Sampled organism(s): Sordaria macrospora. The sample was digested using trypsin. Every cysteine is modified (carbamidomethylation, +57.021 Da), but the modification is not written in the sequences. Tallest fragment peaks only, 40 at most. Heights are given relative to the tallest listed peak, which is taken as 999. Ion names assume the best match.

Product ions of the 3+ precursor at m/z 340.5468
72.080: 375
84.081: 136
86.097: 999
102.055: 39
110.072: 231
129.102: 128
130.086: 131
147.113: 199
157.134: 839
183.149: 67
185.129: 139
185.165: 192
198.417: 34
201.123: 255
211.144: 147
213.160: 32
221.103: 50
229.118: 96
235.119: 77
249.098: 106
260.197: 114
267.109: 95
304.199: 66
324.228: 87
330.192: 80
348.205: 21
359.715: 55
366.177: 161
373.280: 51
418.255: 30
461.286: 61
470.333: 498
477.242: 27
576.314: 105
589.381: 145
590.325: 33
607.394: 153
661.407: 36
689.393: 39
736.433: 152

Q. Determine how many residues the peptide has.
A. Residues: 9.

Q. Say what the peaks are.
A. 72.08 -> immonium V; 84.08 -> immonium K-NH3; 86.10 -> immonium L/I; 102.06 -> immonium E; 110.07 -> immonium H; 129.10 -> y1-H2O; 130.09 -> y1-NH3; 147.11 -> y1; 157.13 -> a2; 183.15 -> int. PL-CO; 185.13 -> b2; 185.17 -> int. LV-CO; 201.12 -> int. VE-CO; 211.14 -> int. PL; 213.16 -> int. LV; 229.12 -> int. VE; 235.12 -> int. HP; 249.10 -> int. EH-H2O; 260.20 -> y2; 267.11 -> int. EH; 304.20 -> y5^2; 324.23 -> int. PLI; 348.21 -> int. HPL; 359.72 -> y6-H2O^2; 366.18 -> int. VEH; 373.28 -> y3; 418.26 -> y7^2; 461.29 -> int. HPLI; 470.33 -> y4; 477.24 -> int. EHPL; 607.39 -> y5; 736.43 -> y6

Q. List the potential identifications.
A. ALVEHPLIK
Estimated probability: 99%

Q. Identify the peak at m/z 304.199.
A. The ion y5^2 gives the peak at m/z 304.199; it corresponds to the last 5 residues (HPLIK), charge 2+.

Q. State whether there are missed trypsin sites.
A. Missed sites: 0.

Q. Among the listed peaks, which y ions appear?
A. y1, y2, y3, y4, y5, y6 and y7.

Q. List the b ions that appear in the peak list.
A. b2.